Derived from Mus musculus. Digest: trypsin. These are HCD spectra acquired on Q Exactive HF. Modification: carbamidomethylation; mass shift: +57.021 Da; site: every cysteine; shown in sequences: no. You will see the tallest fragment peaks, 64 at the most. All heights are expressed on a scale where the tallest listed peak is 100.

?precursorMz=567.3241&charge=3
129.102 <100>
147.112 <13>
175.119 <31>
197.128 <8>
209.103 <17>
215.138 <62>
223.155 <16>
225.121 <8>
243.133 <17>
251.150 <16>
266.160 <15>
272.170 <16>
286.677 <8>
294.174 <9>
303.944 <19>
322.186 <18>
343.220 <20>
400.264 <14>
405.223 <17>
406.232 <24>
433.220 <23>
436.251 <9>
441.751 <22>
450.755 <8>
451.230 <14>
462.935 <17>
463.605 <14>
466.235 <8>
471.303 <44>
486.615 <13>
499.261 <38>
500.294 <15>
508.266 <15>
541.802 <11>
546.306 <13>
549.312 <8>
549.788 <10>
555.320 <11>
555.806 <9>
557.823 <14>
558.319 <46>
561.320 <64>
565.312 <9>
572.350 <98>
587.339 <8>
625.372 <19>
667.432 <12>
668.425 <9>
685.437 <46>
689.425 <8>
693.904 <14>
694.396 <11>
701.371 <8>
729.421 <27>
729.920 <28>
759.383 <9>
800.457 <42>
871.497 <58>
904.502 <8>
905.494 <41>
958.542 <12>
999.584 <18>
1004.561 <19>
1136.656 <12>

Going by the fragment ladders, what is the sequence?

The precursor at m/z 567.3241 with charge 3+ has a neutral mass of 1698.950 Da.

Reading from the C-terminal end, the y series starts at water plus a proton (19.018):
y1 175.119: +156.101 = R
y2 272.170: +97.051 = P
y3 400.264: +128.094 = K
y4 471.303: +71.039 = A
y5 572.350: +101.047 = T
y6 685.437: +113.087 = L/I
y7 800.457: +115.020 = D
y8 871.497: +71.040 = A
y9 999.584: +128.087 = K
y10 1136.656: +137.072 = H
MH+ - last y ion: 563.30 = a gap, not read here

b ladder, read from the N-terminal end, beginning with a proton (1.007):
b2 243.133: +242.126 = a gap that could be E + L/I, or K + N
b4 451.230: +208.097 = a gap that could be A + H
b6 701.371: +250.141 = a gap that could be H + L/I

Given the precursor mass, the b ion at 451.230 and the y ion at 1136.656 break bonds that are 113.08 apart: L/I

Putting the steps together: <gap 242.126><gap 208.097>LHKADLTAKPR. This is not a full sequence. Any L could be I.

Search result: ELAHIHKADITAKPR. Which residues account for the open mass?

242.126 = EL (calculated 242.127)
208.097 = AH (calculated 208.096)
Calculated mass 1698.953 Da; observed 1698.950 Da.

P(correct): 99%
Peak labels: {"y1": 175.119, "y2": 272.170, "y3": 400.264, "y4": 471.303, "y5": 572.350, "y5++": 286.677, "y6": 685.437, "y6++": 343.220, "y7": 800.457, "y8": 871.497, "y8++": 436.251, "y9": 999.584, "y9++": 500.294, "y10": 1136.656, "y11++": 625.372, "y12++": 693.904, "y12+++": 462.935, "y13++": 729.421, "y13+++": 486.615, "b2": 243.133, "b4": 451.230, "b6": 701.371, "b8++": 450.755, "b9++": 508.266, "y5-NH3": 555.320, "y6-H2O": 667.432, "b2-H2O": 225.121, "b4-H2O": 433.220, "b5-H2O": 546.306, "b7-H2O++": 406.232, "b8-H2O++": 441.751, "b9-H2O++": 499.261, "b10-H2O++": 555.806, "a2": 215.138, "prec-H2O+++": 561.320, "int. AH": 209.103, "int. HI-CO": 223.155, "int. HI": 251.150, "int. HK": 266.160, "int. LAH": 322.186, "y13++ M+1": 729.920}